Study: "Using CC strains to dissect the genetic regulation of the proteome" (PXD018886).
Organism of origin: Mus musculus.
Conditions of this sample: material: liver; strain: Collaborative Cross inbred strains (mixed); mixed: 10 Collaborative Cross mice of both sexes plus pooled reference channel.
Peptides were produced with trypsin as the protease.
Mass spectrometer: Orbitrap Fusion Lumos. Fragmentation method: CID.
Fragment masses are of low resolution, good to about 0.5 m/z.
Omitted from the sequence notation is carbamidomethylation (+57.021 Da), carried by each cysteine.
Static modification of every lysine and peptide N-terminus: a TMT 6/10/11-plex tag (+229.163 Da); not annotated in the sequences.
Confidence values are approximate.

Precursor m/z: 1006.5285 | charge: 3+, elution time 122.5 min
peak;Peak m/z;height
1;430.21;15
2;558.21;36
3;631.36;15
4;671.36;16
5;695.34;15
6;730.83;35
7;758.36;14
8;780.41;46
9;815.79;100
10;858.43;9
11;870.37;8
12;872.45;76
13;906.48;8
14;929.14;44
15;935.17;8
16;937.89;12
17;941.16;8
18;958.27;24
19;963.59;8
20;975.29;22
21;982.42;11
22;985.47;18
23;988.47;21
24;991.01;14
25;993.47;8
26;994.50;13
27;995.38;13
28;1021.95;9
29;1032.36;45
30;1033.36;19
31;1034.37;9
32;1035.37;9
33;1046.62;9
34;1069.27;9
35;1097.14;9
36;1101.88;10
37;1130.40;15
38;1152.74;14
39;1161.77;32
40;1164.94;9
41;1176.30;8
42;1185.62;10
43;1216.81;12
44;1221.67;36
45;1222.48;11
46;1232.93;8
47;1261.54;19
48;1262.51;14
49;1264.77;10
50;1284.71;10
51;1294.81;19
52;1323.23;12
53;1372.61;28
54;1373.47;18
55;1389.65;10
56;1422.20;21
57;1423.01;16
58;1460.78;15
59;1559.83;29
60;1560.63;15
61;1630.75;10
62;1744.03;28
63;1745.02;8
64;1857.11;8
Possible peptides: {"GM[Oxidation]GSSQLQNLGAAVAILEGCGSIQGVVR": "99%"}
Precursor mass error: -0.0 ppm
Matched intensity: 68%
Taxon: Mus musculus
Fragment annotation: 430.21 -> y4, 558.21 -> y5, 671.36 -> y6, 730.83 -> b13++, 758.36 -> y7, 780.41 -> b14++, 815.79 -> b15++, 872.45 -> b16++, 906.48 -> b7, 929.14 -> b17++, 975.29 -> y9, 993.47 -> b18++, 1021.95 -> b19++, 1032.36 -> y10, 1033.36 -> y10 M+1, 1130.40 -> b9-H2O or b21++, 1161.77 -> y11, 1221.67 -> b23-H2O++, 1261.54 -> b10, 1262.51 -> b10 M+1, 1294.81 -> b24++, 1323.23 -> b25++, 1372.61 -> b26++ or b12-NH3, 1389.65 -> b12, 1422.20 -> b27++, 1460.78 -> b13, 1559.83 -> b14, 1560.63 -> b14 M+1, 1630.75 -> b15, 1744.03 -> b16, 1745.02 -> b16 M+1, 1857.11 -> b17